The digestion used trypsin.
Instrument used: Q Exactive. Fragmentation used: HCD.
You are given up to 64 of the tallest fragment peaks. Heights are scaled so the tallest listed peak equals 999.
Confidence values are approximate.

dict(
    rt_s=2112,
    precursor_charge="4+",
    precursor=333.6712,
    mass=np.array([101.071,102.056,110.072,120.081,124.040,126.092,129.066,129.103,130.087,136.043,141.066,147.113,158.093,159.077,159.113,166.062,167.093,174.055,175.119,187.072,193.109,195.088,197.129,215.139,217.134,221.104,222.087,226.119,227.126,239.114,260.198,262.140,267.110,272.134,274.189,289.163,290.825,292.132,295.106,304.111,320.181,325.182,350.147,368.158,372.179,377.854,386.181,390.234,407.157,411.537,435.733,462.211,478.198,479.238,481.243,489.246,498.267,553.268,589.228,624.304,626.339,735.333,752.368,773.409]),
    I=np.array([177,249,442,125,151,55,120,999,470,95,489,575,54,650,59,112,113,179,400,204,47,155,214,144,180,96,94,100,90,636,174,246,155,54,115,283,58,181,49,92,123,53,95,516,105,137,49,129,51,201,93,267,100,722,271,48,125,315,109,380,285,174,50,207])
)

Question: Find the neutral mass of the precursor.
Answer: 1330.656 Da, calculated as (m/z − 1.00728) × 4.

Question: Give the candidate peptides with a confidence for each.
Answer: VTHELQAM[Dioxidation]KDK
ID confidence: 0.90
Not ruled out: none

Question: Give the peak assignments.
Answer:
m/z 129.103: y1-H2O
m/z 147.113: y1
m/z 368.158: THE internal
m/z 130.087: y1-NH3
m/z 110.072: imm H
m/z 624.304: y5
m/z 553.268: y4
m/z 481.243: THEL internal
m/z 102.056: imm E
m/z 262.140: y2
m/z 411.537: y10³⁺
m/z 101.071: imm Q
m/z 735.333: y6-NH3
m/z 377.854: y9³⁺
m/z 390.234: y3
m/z 478.198: AM[Dioxidation]KD internal
m/z 350.147: THE-H2O internal
m/z 752.368: y6

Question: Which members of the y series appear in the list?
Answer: y1, y2, y3, y4, y5, y6, y9 and y10.

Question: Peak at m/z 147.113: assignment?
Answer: The peak at m/z 147.113 is the ion y1, which here means the last residue (K), charge 1+.

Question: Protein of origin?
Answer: 26S proteasome regulatory subunit 6A (PSMC3, P17980), residues 62 to 72.